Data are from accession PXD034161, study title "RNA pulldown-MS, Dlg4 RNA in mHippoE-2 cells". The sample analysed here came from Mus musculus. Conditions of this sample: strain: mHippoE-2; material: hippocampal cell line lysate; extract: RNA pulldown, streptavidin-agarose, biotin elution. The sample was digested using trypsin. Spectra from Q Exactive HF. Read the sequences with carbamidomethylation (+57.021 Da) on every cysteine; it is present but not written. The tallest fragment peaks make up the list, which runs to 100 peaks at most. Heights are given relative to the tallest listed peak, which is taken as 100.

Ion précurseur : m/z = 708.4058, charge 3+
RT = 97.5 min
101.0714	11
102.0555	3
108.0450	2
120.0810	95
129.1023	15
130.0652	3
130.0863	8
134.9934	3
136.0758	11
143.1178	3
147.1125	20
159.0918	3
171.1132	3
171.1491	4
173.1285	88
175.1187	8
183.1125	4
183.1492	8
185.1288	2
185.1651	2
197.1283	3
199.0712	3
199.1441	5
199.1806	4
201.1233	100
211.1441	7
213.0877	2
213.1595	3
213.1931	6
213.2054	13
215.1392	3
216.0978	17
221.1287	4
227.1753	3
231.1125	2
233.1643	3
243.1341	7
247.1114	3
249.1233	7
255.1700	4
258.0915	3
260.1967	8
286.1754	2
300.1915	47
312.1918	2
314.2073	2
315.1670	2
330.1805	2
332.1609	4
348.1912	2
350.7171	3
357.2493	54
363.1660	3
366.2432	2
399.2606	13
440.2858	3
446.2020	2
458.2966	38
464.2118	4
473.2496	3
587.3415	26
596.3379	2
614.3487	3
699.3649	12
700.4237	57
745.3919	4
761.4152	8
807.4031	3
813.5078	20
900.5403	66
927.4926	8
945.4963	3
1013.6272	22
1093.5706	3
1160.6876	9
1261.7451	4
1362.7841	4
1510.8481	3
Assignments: {"imm(Q)": 101.07, "imm(E)": 102.06, "imm(F)": 120.08, "y(1)-H2O": 129.10, "y(1)-NH3": 130.09, "y(1)": 147.11, "int VV-CO": 171.15, "a(2)": 173.13, "b(2)-H2O": 183.11, "int PL-CO": 183.15, "int LV-CO": 185.17, "int VV": 199.14, "int LI-CO": 199.18, "b(2)": 201.12, "int PL": 211.14, "int LV": 213.16, "int IE-CO": 215.14, "int SQ": 216.10, "int FT-CO": 221.13, "int LI": 227.18, "int FT-H2O": 231.11, "int IE": 243.13, "int FT": 249.12, "y(2)": 260.20, "int VVS": 286.18, "b(3)": 300.19, "int TPL": 312.19, "int LSL": 314.21, "int VSQ": 315.17, "int FLS-H2O": 330.18, "int FLS": 348.19, "y(6)++": 350.72, "y(3)": 357.25, "int SQF": 363.17, "b(4)": 399.26, "y(4)-H2O": 440.29, "y(4)": 458.30, "int SQFT": 464.21, "y(5)": 587.34, "b(6)-H2O": 596.34, "b(6)": 614.35, "y(6)": 700.42, "b(7)": 761.42, "y(7)": 813.51, "y(8)": 900.54, "b(9)-H2O": 945.50, "y(9)": 1013.63, "y(10)": 1160.69, "y(11)": 1261.75, "y(12)": 1362.78}
Rank 1: SLVVSQFTTFLSLIETPLK [99%]
PTMs: none | Elemental formula: C100H163N21O29 | Calculated monoisotopic mass: 2122.1926 Da | Protein match: Helicase-like transcription factor (Hltf, Q6PCN7) | Residues: 848-866 | Organism: Mus musculus | Residues whose order the peaks leave open: S1-L2, S5-Q6